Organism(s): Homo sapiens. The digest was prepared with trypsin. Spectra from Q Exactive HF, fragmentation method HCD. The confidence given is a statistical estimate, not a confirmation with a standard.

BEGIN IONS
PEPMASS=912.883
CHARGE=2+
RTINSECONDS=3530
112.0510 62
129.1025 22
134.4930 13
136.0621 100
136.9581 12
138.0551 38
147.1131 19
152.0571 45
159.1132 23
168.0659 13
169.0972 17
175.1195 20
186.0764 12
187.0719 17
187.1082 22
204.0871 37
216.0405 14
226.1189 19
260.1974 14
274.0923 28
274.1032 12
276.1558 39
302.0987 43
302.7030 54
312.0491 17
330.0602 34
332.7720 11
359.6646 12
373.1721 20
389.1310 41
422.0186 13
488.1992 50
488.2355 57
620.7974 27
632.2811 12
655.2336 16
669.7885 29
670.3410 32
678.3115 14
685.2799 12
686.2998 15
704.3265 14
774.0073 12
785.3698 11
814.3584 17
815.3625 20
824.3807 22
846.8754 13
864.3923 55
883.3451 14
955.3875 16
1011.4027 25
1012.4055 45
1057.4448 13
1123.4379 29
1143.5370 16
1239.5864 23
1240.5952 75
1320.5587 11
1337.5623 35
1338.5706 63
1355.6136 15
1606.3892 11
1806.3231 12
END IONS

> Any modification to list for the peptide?
Yep: phosphorylation on S13.

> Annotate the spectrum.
[(147.1131, "y1 +K"), (276.1558, "y2 +E"), (488.2355, "y4 +PD"), (655.2336, "y5 +S(ph)"), (883.3451, "y7 +DL"), (1011.4027, "y9 +GA"), (1337.5623, "y12 +PTQ"), (187.1082, "b2 +VS"), (373.1721, "b4 +GE"), (488.1992, "b5 +D"), (686.2998, "b7 +PT"), (814.3584, "b8 +Q"), (1057.4448, "b11 +GAD"), (129.1025, "y1-H2O"), (670.3410, "y6-H3PO4"), (785.3698, "y7-H3PO4"), (1239.5864, "y12-H3PO4"), (169.0972, "b2-H2O"), (226.1189, "b3-H2O"), (159.1132, "a2"), (274.1032, "internal-SGE"), (302.0987, "internal-GED"), (389.1310, "internal-SGED")]

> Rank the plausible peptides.
VSGEDPTQGADLS(ph)PDEK
Estimated probability: 0.99

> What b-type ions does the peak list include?
b2, b4, b5, b7, b8 and b11.

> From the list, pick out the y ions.
y1, y2, y4, y5, y7, y9 and y12.